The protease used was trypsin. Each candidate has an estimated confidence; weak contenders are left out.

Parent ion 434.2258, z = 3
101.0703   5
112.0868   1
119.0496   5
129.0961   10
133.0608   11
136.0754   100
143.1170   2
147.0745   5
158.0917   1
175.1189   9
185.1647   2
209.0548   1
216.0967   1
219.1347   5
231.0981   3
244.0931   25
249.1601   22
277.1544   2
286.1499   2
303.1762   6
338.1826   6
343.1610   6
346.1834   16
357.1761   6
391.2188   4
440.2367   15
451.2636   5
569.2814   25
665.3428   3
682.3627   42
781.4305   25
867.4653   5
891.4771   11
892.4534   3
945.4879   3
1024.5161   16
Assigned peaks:
175.1189	y(1) +R
303.1762	y(2) +Q
440.2367	y(3) +H
569.2814	y(4) +E
682.3627	y(5) +L
781.4305	y(6) +V
391.2188	y(6) 2+
1024.5161	y(8) +DQ
277.1544	b(2) +YL
158.0917	y(1)-NH3
286.1499	y(2)-NH3
665.3428	y(5)-NH3
891.4771	y(7)-H2O
249.1601	a(2)
216.0967	int(DQ-CO)
244.0931	int(DQ)
343.1610	int(DQV)
357.1761	int(LDQ)
101.0703	imm. Q
112.0868	imm. R-NH3
136.0754	imm. Y
Proposed sequence: YLDQVLEHQR [confident]
Mods: none
Molecular formula: C57H89N17O18
Monoisotopic mass: 1299.6571 Da
Precursor mass error: -1.2 ppm
Explained intensity: 80%
Backbone bonds with an ion: 7 of 9
Precursor neutral mass: 1299.656 Da
Residues whose order the peaks leave open: Y1-L2, D3-Q4